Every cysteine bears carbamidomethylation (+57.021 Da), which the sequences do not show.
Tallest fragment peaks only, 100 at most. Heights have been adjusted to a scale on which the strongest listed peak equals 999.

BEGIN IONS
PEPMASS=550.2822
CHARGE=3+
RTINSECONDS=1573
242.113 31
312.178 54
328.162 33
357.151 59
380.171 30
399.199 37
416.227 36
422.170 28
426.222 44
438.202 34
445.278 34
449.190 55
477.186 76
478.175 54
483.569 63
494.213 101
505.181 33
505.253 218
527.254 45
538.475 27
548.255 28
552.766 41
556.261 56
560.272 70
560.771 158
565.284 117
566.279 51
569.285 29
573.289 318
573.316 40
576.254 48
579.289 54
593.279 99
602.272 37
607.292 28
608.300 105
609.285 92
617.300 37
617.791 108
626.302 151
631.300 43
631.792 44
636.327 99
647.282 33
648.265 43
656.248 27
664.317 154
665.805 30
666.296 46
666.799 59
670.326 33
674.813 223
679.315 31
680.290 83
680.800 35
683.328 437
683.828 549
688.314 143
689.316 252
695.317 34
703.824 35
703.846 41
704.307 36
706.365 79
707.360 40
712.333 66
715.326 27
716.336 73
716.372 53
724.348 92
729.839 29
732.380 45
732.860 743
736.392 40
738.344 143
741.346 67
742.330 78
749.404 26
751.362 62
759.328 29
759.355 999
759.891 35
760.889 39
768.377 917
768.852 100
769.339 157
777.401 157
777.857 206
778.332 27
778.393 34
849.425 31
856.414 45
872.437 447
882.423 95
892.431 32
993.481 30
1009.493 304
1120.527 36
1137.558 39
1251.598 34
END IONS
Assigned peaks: no assignments
Candidate: unidentified
Neutral mass: 1647.825 Da

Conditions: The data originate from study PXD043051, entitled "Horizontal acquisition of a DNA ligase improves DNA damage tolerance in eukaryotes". The sample derives from Adineta vaga. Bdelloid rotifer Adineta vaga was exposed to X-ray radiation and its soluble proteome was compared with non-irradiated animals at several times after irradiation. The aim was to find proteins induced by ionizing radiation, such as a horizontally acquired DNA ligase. Sample conditions: material: whole animal soluble protein extract. Enzyme: trypsin. Acquired on timsTOF Pro.